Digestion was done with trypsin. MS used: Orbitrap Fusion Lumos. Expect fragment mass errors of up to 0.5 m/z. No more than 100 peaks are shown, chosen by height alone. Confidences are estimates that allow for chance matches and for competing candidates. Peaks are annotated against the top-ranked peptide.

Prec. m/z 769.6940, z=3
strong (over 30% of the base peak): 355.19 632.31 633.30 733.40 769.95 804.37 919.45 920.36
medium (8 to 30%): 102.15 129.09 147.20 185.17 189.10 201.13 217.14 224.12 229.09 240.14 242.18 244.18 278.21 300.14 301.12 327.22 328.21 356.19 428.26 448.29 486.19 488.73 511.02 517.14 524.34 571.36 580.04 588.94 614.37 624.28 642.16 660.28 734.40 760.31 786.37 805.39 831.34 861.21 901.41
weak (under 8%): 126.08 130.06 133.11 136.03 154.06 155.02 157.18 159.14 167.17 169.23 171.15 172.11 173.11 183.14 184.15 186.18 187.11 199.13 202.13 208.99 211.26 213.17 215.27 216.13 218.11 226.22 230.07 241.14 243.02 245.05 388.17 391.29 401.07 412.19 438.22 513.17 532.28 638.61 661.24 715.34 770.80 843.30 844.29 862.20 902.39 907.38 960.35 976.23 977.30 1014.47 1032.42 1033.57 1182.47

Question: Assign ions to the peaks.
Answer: 147.20 y1+, 278.21 y2+, 391.29 y3+, 448.29 y4+, 632.31 y6+, 733.40 y7+, 804.37 y8+, 919.45 y9+, 217.14 b2+, 388.17 b4+, 517.14 b5+, 488.73 b9++, 524.34 b10++, 588.94 b11++, 129.09 y1-H2O+, 614.37 y6-H2O+, 786.37 y8-H2O+, 901.41 y9-H2O+, 199.13 b2-H2O+, 843.30 b8-H2O+, 189.10 a2+, 633.30 y6+ M+1, 734.40 y7+ M+1

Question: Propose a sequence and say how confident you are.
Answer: SEGNEKSEDAEVLDATPSGIMK
Estimated confidence: almost certain, 99%
Close rivals: none

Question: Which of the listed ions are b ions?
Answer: b2, b4, b5, b9, b10 and b11.

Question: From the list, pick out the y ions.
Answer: y1, y2, y3, y4, y6, y7, y8 and y9.

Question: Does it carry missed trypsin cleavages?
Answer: The enzyme failed to cut after K6, giving a count of 1.